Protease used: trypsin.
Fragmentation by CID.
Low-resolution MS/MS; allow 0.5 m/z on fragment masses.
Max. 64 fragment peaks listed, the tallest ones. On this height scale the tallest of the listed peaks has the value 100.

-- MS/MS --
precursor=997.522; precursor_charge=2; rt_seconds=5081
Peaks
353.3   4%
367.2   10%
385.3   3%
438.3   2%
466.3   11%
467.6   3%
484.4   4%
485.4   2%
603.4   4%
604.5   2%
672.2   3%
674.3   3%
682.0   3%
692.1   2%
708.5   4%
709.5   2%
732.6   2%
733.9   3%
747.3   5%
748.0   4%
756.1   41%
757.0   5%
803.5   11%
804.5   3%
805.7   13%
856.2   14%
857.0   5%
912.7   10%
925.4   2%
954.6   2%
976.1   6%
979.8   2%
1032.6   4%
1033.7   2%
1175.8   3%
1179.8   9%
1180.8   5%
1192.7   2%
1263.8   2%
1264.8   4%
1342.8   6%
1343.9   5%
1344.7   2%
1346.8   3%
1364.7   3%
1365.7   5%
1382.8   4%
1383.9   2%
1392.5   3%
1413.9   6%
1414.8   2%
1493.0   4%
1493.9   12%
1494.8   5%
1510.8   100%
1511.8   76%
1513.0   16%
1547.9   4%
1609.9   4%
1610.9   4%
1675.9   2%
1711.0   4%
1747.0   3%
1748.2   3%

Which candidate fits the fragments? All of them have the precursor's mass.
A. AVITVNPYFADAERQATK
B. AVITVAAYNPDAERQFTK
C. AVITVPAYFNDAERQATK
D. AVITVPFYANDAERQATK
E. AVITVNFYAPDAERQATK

C, i.e. AVITVPAYFNDAERQATK.

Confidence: high, 99%
Assignments: 367.2 b4-H2O | 385.3 b4 | 466.3 b5-H2O | 484.4 b5 | 603.4 y5 | 672.2 y11++ | 732.6 y6 | 756.1 y13++ | 803.5 y7 | 804.5 y7 isotope | 805.7 y14++ | 856.2 y15++ | 912.7 y16++ | 1032.6 y9 | 1033.7 y9 isotope | 1179.8 y10 | 1180.8 y10 isotope | 1342.8 y11 | 1343.9 y11 isotope | 1413.9 y12 | 1414.8 y12 isotope | 1493.0 y13-H2O | 1493.9 y13-NH3 | 1494.8 y13-NH3 isotope | 1510.8 y13 | 1511.8 y13 isotope | 1547.9 b14 | 1609.9 y14 | 1610.9 y14 isotope | 1675.9 b15 | 1711.0 y15 | 1747.0 b16 | 1748.2 b16 isotope